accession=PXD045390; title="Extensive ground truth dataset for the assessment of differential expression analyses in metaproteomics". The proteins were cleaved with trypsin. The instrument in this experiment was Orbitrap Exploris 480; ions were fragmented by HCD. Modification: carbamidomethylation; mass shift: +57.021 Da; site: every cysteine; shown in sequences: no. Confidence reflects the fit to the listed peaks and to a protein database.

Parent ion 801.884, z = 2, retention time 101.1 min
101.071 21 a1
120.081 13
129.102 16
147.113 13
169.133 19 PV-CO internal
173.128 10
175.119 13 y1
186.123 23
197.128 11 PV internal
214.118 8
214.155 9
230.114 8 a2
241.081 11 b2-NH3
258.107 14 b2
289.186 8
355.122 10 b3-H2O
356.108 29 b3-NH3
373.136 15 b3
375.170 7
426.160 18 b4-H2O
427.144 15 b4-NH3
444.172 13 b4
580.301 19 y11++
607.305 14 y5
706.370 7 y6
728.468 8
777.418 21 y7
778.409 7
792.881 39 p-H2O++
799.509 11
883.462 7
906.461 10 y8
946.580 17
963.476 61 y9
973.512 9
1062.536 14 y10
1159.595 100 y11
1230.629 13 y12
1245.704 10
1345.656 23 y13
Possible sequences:
1. QEDAPVGEAVAMMVR | 99%
PTMs: none
Theoretical neutral mass: 1601.7542 Da
Neutral mass: 1601.753 Da